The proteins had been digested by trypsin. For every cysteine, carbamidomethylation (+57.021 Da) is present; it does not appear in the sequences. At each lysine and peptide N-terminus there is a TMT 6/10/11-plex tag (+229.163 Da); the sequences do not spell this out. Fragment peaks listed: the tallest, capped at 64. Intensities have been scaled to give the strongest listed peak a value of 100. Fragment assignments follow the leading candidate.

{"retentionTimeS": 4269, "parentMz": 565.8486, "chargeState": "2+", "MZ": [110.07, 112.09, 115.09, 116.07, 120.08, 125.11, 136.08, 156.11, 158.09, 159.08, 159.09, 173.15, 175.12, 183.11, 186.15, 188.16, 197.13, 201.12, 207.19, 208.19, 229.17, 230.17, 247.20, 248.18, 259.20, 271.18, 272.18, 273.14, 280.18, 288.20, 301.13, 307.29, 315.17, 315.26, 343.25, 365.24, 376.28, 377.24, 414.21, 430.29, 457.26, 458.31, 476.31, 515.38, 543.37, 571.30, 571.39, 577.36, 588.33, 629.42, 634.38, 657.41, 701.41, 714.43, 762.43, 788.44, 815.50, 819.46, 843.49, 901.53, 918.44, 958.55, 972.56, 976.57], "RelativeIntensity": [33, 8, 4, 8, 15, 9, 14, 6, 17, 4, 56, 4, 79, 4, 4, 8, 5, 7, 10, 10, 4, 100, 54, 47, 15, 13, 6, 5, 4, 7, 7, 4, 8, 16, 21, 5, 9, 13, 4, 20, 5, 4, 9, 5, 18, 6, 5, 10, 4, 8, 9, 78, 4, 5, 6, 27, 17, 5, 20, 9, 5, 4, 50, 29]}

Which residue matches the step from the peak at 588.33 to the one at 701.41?
Delta = 113.08; match: leucine or isoleucine (L/I) (residue mass 113.08).

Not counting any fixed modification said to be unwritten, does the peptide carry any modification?
No, none.

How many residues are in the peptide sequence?
Number of residues: 7.

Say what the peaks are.
| m/z | ion |
|---|---|
| 175.12 | y_1 |
| 288.20 | y_2 |
| 588.33 | y_4 |
| 701.41 | y_5 |
| 788.44 | y_6 |
| 343.25 | b_1 |
| 430.29 | b_2 |
| 543.37 | b_3 |
| 657.41 | b_4 |
| 843.49 | b_5 |
| 158.09 | y_1-NH3 |
| 271.18 | y_2-NH3 |
| 457.26 | y_3-NH3 |
| 571.30 | y_4-NH3 |
| 315.26 | a_1 |
| 515.38 | a_3 |
| 629.42 | a_4 |
| 815.50 | a_5 |
| 315.17 | int(SLN) |
| 414.21 | int(LNW) |
| 112.09 | immonium R-NH3 |
| 159.09 | immonium W |
| 230.17 | intact tag |

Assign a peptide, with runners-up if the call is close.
{"ISLNWLR": "firm"}

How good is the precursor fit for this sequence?
The theoretical value, m/z 565.8478, yields a relative error of +1.4 ppm.

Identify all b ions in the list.
b1, b2, b3, b4 and b5.

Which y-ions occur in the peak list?
y1, y2, y4, y5 and y6.